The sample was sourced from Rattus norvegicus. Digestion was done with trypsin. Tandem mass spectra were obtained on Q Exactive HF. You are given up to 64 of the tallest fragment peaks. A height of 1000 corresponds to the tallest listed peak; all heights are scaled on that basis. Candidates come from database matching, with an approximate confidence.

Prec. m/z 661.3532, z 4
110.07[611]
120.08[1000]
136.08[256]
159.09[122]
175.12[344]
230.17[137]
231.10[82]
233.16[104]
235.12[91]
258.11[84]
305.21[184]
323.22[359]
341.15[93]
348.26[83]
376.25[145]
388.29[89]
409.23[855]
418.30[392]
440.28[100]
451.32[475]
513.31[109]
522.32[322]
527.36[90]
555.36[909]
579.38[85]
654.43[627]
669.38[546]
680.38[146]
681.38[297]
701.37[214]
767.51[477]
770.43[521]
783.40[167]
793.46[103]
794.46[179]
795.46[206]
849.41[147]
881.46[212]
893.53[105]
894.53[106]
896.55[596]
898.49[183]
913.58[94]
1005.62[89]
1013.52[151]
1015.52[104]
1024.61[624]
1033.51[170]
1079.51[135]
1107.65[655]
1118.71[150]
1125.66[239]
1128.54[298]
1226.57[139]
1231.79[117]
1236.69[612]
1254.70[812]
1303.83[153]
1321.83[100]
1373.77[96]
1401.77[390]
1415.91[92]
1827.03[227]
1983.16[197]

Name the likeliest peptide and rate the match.
1. [TMTpro]-IHVIEQTEFIDDQTFLPHR | 0.99

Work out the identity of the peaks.
175.12 is y1+; 409.23 is y3+; 522.32 is y4+; 669.38 is y5+; 770.43 is y6+; 898.49 is y7+; 1013.52 is y8+; 1128.54 is y9+; 418.30 is b1+; 555.36 is b2+; 654.43 is b3+; 767.51 is b4+; 896.55 is b5+; 1024.61 is b6+; 1125.66 is b7+; 1254.70 is b8+; 1401.77 is b9+; 881.46 is y7-NH3+; 1107.65 is b7-H2O+; 1236.69 is b8-H2O+; 527.36 is a2+; 1373.77 is a9+; 231.10 is int TE; 235.12 is int PH; 258.11 is int EQ; 110.07 is imm(H); 120.08 is imm(F); 305.21 is cleaved tag

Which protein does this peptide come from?
Rho GTPase-activating protein 5 (Arhgap5, A6HBI5), residues 90 to 108.